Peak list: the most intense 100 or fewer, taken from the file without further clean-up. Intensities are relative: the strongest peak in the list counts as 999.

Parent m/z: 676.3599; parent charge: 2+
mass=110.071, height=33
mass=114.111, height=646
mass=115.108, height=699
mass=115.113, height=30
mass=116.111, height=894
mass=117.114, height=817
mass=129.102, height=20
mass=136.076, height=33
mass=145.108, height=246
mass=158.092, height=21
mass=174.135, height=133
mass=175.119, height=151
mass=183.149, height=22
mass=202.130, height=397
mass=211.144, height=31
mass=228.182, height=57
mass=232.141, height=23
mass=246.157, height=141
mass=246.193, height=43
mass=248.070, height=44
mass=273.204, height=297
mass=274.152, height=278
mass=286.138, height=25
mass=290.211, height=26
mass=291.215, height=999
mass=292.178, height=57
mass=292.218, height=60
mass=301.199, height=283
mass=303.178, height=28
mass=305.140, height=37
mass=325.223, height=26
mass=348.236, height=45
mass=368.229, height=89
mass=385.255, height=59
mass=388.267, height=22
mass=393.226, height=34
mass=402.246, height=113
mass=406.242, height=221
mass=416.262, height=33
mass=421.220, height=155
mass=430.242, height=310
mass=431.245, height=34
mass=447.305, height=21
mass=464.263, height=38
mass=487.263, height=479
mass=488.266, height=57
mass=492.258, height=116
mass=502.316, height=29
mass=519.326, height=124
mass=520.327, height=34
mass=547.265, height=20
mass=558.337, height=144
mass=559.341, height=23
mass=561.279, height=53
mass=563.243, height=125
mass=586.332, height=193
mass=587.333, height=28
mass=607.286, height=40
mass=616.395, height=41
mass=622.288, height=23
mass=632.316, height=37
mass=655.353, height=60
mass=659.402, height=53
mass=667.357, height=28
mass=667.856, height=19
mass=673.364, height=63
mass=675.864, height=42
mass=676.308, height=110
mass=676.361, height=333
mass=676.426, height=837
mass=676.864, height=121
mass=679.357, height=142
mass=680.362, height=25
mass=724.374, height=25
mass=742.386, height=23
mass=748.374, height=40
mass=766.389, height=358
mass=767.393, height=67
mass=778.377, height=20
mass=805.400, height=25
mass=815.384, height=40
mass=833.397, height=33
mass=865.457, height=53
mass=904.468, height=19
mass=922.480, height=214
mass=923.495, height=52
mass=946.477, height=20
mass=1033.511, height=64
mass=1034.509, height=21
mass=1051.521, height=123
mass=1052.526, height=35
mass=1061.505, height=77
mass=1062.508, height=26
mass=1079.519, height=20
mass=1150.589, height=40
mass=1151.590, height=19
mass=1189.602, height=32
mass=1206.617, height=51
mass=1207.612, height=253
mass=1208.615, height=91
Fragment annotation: 114.111 = reporter ion | 115.108 = reporter ion | 115.113 = reporter ion | 116.111 = reporter ion | 117.114 = reporter ion | 145.108 = cleaved tag | 174.135 = a1 | 202.130 = b1 | 248.070 = int SC[+57.0215] | 273.204 = a2 | 286.138 = int VEG | 291.215 = y1 | 292.218 = y1 13C | 301.199 = b2 | 402.246 = a3 | 406.242 = y2 | 430.242 = b3 | 431.245 = b3 13C | 487.263 = b4 | 488.266 = b4 13C | 519.326 = y3 | 520.327 = y3 13C | 558.337 = a5 | 559.341 = a5 13C | 586.332 = b5 | 587.333 = b5 13C | 655.353 = b6-H2O | 667.357 = p-H2O 2+ | 667.856 = p-H2O 2+ 13C | 673.364 = b6 | 676.361 = p 2+ | 676.864 = p 2+ 13C | 679.357 = y4 | 680.362 = y4 13C | 748.374 = y5-H2O | 766.389 = y5 | 767.393 = y5 13C | 805.400 = a7 | 815.384 = b7-H2O | 833.397 = b7 | 865.457 = y6 | 904.468 = y7-H2O | 922.480 = y7 | 946.477 = b8 | 1033.511 = y8-H2O | 1034.509 = y8-H2O 13C | 1051.521 = y8 | 1052.526 = y8 13C | 1061.505 = b9 | 1062.508 = b9 13C | 1150.589 = y9 | 1151.590 = y9 13C
Candidate: [+144.1021]-GVEGVSC[+57.0215]LDK[+144.1021]
Match probability: 99%
Modifications: an iTRAQ 4-plex tag on the N-terminus, carbamidomethylation on C7 and an iTRAQ 4-plex tag on K10
Theoretical neutral mass: 1350.7057 Da
Error: -0.3 ppm
Share of listed intensity explained: 72%
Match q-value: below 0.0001
Stretches of unproven order: none

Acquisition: Species: Mus musculus. Sample details: material: sperm; itraq mix: Cmtm4 knockout and wild type. Enzyme used for proteolysis: trypsin. Instrument | Q Exactive.